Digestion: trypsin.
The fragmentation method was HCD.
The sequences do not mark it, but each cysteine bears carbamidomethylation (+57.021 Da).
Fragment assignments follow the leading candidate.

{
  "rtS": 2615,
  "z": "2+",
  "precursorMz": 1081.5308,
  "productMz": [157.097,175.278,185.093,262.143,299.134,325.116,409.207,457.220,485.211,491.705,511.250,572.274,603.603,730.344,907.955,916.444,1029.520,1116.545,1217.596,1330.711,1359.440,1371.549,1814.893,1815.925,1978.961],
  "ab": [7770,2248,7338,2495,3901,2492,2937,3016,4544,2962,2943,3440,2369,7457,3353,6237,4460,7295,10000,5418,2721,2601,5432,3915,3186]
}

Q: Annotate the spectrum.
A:
- y2, 262.14
- y3, 409.21
- y4, 572.27
- y6, 730.34
- y8, 916.44
- y9, 1029.52
- y10, 1116.55
- y11, 1217.60
- y12, 1330.71
- y16, 1814.89
- y16(2+), 907.96
- b2, 185.09
- a2, 157.10
- int PSN, 299.13

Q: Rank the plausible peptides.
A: SPYPSNWLTSLSVSAYFDK
Chance of being right: 99%

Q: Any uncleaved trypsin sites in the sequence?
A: There are none.

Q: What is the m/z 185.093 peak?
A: Peak at m/z 185.093, assigned b2: the first 2 residues (SP), charge 1+.

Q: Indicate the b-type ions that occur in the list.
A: b2.